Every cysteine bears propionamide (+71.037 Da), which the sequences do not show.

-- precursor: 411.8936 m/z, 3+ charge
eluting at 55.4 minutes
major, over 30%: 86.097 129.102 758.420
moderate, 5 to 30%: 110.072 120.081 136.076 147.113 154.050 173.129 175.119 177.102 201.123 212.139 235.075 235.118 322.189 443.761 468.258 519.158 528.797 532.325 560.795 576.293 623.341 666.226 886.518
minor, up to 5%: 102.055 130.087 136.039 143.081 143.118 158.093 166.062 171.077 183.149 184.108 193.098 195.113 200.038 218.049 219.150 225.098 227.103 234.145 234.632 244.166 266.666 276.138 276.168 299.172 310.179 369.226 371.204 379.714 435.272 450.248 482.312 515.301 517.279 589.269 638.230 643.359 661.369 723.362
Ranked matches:
- LSM[Oxidation]KPEPLFR: 0.99
Mods: oxidation on M3
Monoisotopic mass: 1232.6587 Da
Mass error: +0.2 ppm
Share of listed intensity explained: 62%
Bonds covered: 9 of 9
Source protein: Microtubule-associated protein 1B (MAP1B, P46821)
Protein positions: 391-400
Organism: Homo sapiens
Order taken from the database: none
Assigned peaks: 86.097 L/I immonium; 758.420 y6; 120.081 F immonium; 532.325 y4; 173.129 a2; 560.795 y9++; 175.119 y1; 235.075 int. SM[Oxidation]; 443.761 y7++; 886.518 y7; 528.797 y9-CH4SO++; 201.123 b2; 322.189 y2; 435.272 y3; 266.666 y4++; 276.138 int. M[Oxidation]K; 371.204 y6-NH3++; 102.055 E immonium; 661.369 y5; 517.279 y8++; 379.714 y6++; 515.301 y4-NH3; 227.103 int. PE; 158.093 y1-NH3; 643.359 y5-H2O

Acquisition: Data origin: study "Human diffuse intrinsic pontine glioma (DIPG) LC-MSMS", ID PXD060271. This one is from Homo sapiens. Proteins were subjected to digestion with trypsin. The instrument in this experiment was Q Exactive HF; ions were fragmented by HCD.